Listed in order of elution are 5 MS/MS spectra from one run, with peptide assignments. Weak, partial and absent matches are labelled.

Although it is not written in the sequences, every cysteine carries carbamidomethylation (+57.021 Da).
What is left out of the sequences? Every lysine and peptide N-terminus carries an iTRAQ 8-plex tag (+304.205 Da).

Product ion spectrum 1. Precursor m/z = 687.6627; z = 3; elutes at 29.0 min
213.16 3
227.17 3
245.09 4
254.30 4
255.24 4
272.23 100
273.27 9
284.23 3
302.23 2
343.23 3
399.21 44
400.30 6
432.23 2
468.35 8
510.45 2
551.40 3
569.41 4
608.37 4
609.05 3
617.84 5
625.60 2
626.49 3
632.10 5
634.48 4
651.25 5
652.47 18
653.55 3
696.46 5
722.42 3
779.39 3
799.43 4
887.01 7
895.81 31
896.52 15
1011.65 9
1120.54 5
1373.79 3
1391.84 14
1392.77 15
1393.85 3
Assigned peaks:
254.30	y2-H2O
255.24	y2-NH3
272.23	y2
468.35	b1
551.40	b2-H2O
569.41	b2
632.10	b9++
634.48	b3-H2O
652.47	b3
653.55	b3 isotope
799.43	y7
895.81	b14++
896.52	y8
1373.79	b10-H2O
1391.84	b10
1392.77	y13-NH3
1393.85	y13-NH3 isotope
Call: YTT[Dehydrated]PEDATPEPGEDPR
Chance of being right: 65%
Close rivals: YT[Dehydrated]TPEDATPEPGEDPR (confidence 15%); YTTPEDAT[Dehydrated]PEPGEDPR (confidence 5%)
These differ only in where the modification sits.

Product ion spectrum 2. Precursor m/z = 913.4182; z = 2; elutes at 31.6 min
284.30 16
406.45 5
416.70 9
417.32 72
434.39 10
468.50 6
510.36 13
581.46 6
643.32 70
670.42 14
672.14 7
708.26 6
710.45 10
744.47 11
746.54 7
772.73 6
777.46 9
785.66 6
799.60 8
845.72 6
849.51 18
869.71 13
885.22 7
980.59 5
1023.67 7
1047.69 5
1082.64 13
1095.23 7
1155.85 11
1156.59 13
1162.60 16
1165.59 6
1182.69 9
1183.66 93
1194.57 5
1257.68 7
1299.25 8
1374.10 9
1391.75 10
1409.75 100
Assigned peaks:
417.32	y4
468.50	b1
643.32	y6
670.42	b3
744.47	y7
1082.64	b7
1156.59	y11
1165.59	b8-H2O
1183.66	b8
1257.68	y12
1391.75	b10-H2O
1409.75	b10
Call: YTTPEDATPEPGED
Chance of being right: 90%
Residues the ladder does not order: P4-A7, P9-E10, P11-D14

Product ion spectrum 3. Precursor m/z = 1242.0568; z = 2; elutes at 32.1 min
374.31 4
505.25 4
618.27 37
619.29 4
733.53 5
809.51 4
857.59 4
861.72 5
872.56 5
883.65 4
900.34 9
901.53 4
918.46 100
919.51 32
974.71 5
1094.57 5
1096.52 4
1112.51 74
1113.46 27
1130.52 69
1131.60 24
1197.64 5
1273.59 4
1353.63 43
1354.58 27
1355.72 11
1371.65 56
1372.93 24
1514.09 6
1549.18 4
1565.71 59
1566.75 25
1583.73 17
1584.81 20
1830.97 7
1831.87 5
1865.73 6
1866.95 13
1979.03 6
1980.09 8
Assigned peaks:
505.25	y5
618.27	y6
619.29	y6 isotope
733.53	y7
900.34	b5
901.53	b5 isotope
918.46	y9
919.51	y9 isotope
1094.57	b7-H2O
1112.51	b7
1130.52	y11
1131.60	y11 isotope
1197.64	a8
1353.63	b9
1354.58	b9 isotope
1371.65	y13
1565.71	b11
1583.73	y15
1584.81	y15 isotope
1830.97	y17
1831.87	y17 isotope
1865.73	b14
1979.03	b15
1980.09	b15 isotope
Call: STCSCPDLQPN[Deamidated]GQDLGESGR
Chance of being right: 98%
Source protein: Nardilysin (Nrdc, P47245)
Position in protein: 57-76
Residues the ladder does not order: S1-C3, S4-C5, P6-D7, L8-Q9, P10-N11, G12-Q13, G16-R20

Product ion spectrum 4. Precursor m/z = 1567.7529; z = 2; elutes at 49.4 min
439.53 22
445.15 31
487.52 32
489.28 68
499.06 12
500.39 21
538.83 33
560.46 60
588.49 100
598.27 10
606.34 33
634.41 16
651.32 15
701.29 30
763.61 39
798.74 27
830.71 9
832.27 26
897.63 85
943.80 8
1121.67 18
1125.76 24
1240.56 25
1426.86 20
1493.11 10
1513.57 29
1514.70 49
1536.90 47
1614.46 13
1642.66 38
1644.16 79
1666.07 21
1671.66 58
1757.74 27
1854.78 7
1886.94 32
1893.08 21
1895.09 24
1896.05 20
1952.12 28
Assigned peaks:
489.28	b2
560.46	a3
588.49	b3
701.29	y5
830.71	b5
897.63	y7
943.80	b6
1125.76	y9
1240.56	y10
1426.86	y12 or b22++
1513.57	y13
1642.66	y14
1757.74	y15
1854.78	y16-NH3
1895.09	b14
1896.05	b14 isotope
Call: ALVLELCCNDESGEDVEVPYVRYT
Chance of being right: 99%
Source protein: Ubiquitin-like modifier-activating enzyme 1 (Uba1, Q5U300)
Position in protein: 1033-1056
Residues the ladder does not order: A1-L2, L4-E5, C7-N9, S12-E14, V16-E17, V18-P19, Y20-T24

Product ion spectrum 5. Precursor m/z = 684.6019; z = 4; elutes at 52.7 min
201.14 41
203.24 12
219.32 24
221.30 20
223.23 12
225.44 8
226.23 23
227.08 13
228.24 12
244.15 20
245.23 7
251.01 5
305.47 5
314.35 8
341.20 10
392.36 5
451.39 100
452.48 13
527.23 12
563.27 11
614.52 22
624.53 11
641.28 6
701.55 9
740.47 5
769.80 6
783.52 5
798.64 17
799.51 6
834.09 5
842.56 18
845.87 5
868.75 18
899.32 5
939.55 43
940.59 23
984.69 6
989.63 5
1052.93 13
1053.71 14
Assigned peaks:
226.23	y1++
451.39	y1
452.48	y1 isotope
614.52	y2
624.53	b3
701.55	y3
798.64	y4
799.51	y4 isotope
842.56	y12++
868.75	b5
899.32	y13++
939.55	b6
940.59	b6 isotope
1052.93	b17-H2O++ or b7
Call: TAFDEAIAELDTLNED[Dehydrated]SYK
Chance of being right: 20%
Close rivals: TAFDEAIAELDT[Dehydrated]LNEDSYK (confidence 10%)
These differ only in where the modification sits.

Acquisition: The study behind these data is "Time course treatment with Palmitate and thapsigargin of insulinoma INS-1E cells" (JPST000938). This sample is of Rattus rattus origin. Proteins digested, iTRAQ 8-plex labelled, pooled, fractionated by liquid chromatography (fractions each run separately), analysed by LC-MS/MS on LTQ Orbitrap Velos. Sample conditions: material: INS-1E insulinoma cells; strain: INS-1E. The enzyme used for digestion was trypsin. Fragmentation: CID; instrument: LTQ Orbitrap Velos. Fragments were measured at unit resolution, so match them within 0.5 m/z.